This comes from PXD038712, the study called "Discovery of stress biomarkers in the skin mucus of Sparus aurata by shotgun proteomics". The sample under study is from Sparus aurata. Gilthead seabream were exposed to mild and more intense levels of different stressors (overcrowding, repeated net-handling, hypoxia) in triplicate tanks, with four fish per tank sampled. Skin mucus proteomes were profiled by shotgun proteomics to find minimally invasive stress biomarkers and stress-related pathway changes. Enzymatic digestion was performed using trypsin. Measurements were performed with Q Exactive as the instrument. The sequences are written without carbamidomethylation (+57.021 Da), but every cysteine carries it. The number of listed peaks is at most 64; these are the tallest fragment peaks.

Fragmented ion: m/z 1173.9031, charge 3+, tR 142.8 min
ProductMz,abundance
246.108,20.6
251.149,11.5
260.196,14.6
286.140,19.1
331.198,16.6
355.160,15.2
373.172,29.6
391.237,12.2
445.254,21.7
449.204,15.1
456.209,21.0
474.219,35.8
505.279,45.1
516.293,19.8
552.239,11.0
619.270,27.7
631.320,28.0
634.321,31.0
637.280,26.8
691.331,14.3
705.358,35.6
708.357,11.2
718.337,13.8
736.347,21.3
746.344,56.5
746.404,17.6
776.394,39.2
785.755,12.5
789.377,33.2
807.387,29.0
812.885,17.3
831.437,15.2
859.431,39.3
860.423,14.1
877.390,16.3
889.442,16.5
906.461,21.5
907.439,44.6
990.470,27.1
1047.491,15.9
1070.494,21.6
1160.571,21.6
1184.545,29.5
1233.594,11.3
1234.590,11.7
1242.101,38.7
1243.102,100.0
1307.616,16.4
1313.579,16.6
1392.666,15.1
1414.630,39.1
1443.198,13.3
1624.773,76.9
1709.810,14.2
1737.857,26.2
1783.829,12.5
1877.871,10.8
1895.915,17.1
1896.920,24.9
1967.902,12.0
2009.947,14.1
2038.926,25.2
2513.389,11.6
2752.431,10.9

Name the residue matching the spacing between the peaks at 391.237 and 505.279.
The gap equals 114.042 and corresponds to asparagine (N), which has a residue mass of 114.043.

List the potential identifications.
TSGLDYVAVMPPHIADDLPLTENYMAAENMLK
Confidence in the match: 99%

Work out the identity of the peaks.
- y14, 1624.773
- y4, 505.279
- y8, 907.439
- y7, 776.394
- y12, 1414.630
- y22++, 1242.101
- b5, 474.219
- y6, 705.358
- b8-H2O, 789.377
- y5, 634.321
- internal SGLD, 373.172
- y10, 1184.545
- b8, 807.387
- internal PPHIAD, 631.320
- b6-H2O, 619.270
- b6, 637.280
- y15, 1737.857
- y18, 2038.926
- b18 isotope, 1896.920
- internal PPHI, 445.254
- y9, 1070.494
- b9, 906.461
- b7, 736.347
- b5-H2O, 456.209
- b3, 246.108
- internal PPHIA, 516.293
- internal GLD, 286.140
- y14++, 812.885
- b18, 1895.915
- y11, 1313.579
- y23++, 1307.616
- y25++, 1392.666
- internal GLDY, 449.204
- y2, 260.196
- y31++, 1709.810
- y15-H2O++, 860.423
- b7-H2O, 718.337
- y3, 391.237
- y17, 1967.902
- internal HI, 251.149
- y22-NH3++, 1233.594
- a7, 708.357

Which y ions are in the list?
y2, y3, y4, y5, y6, y7, y8, y9, y10, y11, y12, y14, y15, y17, y18, y22, y23, y25 and y31.

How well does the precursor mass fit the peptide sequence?
m/z (calc) = 1173.8997; error = +2.9 ppm.

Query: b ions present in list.
b3, b5, b6, b7, b8, b9 and b18.

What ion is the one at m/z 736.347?
m/z 736.347 is due to b7, that is, the first 7 residues (TSGLDYV), charge 1+.